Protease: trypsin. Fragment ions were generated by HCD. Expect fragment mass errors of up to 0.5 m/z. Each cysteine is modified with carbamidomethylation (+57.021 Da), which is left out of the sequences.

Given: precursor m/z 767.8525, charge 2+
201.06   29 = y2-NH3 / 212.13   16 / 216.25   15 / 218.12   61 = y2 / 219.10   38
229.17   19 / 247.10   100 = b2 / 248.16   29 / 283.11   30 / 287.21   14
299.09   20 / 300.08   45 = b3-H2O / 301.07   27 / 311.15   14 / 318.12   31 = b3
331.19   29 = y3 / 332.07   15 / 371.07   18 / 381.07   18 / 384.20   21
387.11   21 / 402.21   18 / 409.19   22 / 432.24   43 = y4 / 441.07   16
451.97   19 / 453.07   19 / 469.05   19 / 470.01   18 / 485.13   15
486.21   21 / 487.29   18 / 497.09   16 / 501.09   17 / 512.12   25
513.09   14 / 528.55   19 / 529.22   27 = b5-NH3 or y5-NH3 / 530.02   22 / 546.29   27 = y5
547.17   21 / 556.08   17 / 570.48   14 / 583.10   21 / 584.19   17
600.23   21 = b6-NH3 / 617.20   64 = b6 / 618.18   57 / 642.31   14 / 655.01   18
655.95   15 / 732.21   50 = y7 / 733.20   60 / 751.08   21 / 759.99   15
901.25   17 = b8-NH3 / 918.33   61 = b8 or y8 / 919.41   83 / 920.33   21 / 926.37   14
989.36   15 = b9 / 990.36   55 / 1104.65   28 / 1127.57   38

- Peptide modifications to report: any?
  No, none to report.

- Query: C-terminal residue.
  Lysine, i.e. K.

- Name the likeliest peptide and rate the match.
  MDANNAWDANTLAK
Confidence in the match: very high
Close rivals: n/a

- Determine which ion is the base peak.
  m/z 247.10 is assigned as b2, that is, the first 2 residues (MD), charge 1+.